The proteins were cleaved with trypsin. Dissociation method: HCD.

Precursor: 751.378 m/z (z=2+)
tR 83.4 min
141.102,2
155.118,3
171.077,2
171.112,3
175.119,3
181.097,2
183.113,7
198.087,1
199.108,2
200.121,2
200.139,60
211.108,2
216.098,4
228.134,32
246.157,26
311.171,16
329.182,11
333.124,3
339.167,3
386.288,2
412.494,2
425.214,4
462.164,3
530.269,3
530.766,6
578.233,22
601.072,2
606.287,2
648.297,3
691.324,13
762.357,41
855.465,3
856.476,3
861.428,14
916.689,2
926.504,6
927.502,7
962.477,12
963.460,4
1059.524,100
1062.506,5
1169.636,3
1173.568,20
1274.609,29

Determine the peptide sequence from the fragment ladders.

The neutral mass is 1500.741 Da for the 2+ precursor at m/z 751.378.

y ions: C-terminus first, starting mass water plus a proton (19.018):
y1 175.119: +156.101 = R
y2 246.157: +71.038 = A
y? 578.233: +332.076 = unidentified residues
y? 691.324: +113.091 = L/I
y? 762.357: +71.033 = A
y? 861.428: +99.071 = V
y? 962.477: +101.049 = T
y? 1059.524: +97.047 = P
y? 1173.568: +114.044 = N
y? 1274.609: +101.041 = T
Delta mass, final y ion to intact peptide (MH+): 227.14 = tentatively A + R, or L/I + N, or Q + V, order unknown

From the N-terminus, the b series, with one proton (1.007) as its origin:
b2 228.134: +227.127 = tentatively A + R, or L/I + N, or Q + V, order unknown
b3 329.182: +101.048 = T

Together the steps give [227.127 Da]TNPTVAL[332.076 Da]AR, with each open stretch written as its mass. L stands for leucine or isoleucine, which have the same mass.

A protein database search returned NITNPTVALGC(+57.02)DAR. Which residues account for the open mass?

NI weighs 227.127, for the gap of 227.127.
GC(+57.02)D weighs 332.079, for the gap of 332.076.
The peptide's calculated mass is 1500.735 Da.

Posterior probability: 0.99
Fragment matches: 171.11 internal VA, 175.12 y1+, 181.10 internal PT-H2O, 198.09 internal TN-H2O, 199.11 internal PT, 200.14 a2+, 211.11 b2-NH3+, 216.10 internal TN, 228.13 b2+, 246.16 y2+, 311.17 b3-H2O+, 329.18 b3+, 425.21 b4-H2O+, 530.27 y10++, 578.23 y5+, 691.32 y6+, 762.36 y7+, 861.43 y8+, 962.48 y9+, 1059.52 y10+, 1173.57 y11+, 1274.61 y12+
Likely interfering peptide: M(+15.99)GQEIAGVIEANPR (2+), giving 333.12 b3+, 462.16 b4+, 855.47 y8+, 926.50 y9+